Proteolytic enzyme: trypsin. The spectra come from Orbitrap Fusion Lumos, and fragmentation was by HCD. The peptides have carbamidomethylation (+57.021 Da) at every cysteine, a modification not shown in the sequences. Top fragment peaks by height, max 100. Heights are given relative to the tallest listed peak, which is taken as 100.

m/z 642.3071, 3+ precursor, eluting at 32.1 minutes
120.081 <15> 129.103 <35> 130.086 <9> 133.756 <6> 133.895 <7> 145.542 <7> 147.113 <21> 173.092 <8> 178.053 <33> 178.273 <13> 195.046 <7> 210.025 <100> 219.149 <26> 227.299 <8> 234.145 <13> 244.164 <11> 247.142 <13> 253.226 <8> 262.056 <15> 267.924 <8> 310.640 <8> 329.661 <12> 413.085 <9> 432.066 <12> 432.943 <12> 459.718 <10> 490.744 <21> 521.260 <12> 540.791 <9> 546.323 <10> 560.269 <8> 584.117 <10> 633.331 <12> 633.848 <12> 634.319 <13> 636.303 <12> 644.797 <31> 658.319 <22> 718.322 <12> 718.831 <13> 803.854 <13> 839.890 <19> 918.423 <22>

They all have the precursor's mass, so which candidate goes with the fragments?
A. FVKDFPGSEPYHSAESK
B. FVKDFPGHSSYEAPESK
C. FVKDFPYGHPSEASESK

A, which is FVKDFPGSEPYHSAESK. Ion types: b and y; matched: 11 for A, 6 for B and 7 for C.

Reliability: 99%
Assignments:
120.081  Imm-F
129.103  y1-H2O
130.086  y1-NH3
147.113  y1
173.092  y3-H2O++
219.149  a2
234.145  y2
247.142  b2
329.661  y6++
459.718  y8++
521.260  y5
636.303  parent-H2O+++
644.797  y12++
658.319  y6
718.322  y13++
839.890  y15++
918.423  y8